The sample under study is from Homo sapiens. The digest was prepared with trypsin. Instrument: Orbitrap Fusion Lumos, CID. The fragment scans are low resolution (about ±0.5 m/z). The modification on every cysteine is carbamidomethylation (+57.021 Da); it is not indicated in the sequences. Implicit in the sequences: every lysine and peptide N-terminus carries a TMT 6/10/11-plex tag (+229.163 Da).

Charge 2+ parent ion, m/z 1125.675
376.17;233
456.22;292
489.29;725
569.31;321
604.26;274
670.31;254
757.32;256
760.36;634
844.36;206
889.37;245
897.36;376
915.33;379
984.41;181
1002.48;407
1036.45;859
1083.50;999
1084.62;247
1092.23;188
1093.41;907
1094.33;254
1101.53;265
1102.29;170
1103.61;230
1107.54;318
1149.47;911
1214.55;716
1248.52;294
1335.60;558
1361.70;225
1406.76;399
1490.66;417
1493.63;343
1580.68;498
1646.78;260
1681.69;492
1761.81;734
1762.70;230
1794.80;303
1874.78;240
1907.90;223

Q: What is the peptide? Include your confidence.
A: LILTSSASVIFEGVDIK
Probability correct: 99%

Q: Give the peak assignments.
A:
m/z 376.17: y1
m/z 489.29: y2
m/z 604.26: y3
m/z 760.36: y5
m/z 889.37: y6
m/z 1036.45: y7
m/z 1149.47: y8
m/z 1248.52: y9
m/z 1335.60: y10
m/z 1406.76: y11
m/z 1493.63: y12
m/z 1580.68: y13
m/z 1681.69: y14
m/z 1794.80: y15
m/z 1907.90: y16
m/z 456.22: b2
m/z 569.31: b3
m/z 670.31: b4
m/z 757.32: b5
m/z 844.36: b6
m/z 915.33: b7
m/z 1002.48: b8
m/z 1101.53: b9
m/z 1214.55: b10
m/z 1361.70: b11
m/z 1490.66: b12
m/z 1646.78: b14
m/z 1761.81: b15
m/z 1874.78: b16
m/z 897.36: b7-H2O
m/z 984.41: b8-H2O
m/z 1083.50: b9-H2O
m/z 1084.62: b9-H2O+i
m/z 1762.70: b15+i

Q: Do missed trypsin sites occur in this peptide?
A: Zero.